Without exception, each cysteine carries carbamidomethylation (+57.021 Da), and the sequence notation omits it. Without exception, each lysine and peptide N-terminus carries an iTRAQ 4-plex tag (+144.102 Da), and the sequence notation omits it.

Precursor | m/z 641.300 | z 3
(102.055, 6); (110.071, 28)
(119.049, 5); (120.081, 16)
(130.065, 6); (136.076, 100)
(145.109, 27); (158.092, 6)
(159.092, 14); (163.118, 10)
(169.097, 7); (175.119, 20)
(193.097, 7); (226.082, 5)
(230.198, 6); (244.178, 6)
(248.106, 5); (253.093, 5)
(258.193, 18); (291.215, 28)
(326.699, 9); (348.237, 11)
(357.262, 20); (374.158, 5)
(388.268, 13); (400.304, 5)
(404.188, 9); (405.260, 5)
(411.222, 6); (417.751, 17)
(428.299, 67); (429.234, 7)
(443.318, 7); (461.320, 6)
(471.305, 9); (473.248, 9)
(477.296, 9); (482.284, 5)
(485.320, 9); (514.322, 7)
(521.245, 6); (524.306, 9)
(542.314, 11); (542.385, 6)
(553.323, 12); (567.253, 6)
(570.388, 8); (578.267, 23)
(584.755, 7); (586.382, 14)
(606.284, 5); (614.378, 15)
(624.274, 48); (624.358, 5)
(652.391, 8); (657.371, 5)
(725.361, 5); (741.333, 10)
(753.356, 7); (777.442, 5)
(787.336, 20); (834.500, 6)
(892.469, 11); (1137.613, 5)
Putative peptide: LVAWYDNEYGYS[+27.9949]NR
ID confidence: 0.90
Formula: C85[13C]3H120N21[15N]O27
Calculated mass: 1920.8764 Da
Backbone bonds with an ion: 11 of 13
Protein's organism: Mus musculus
Ions assigned:
175.12,y1
404.19,y3
567.25,y4
624.27,y5
787.34,y6
258.19,b1
357.26,b2
428.30,b3
614.38,b4
777.44,b5
892.47,b6
158.09,y1-NH3
230.20,a1
400.30,a3
586.38,a4
102.06,imm. E
136.08,imm. Y
159.09,imm. W
145.11,cleaved tag

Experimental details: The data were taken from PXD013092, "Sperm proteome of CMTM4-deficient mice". The sample is from Mus musculus. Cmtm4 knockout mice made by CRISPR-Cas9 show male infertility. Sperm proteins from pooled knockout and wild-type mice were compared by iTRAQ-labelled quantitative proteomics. Sample conditions: material: sperm; itraq mix: Cmtm4 knockout and wild type. Digestion enzyme: trypsin. Data acquired on Q Exactive.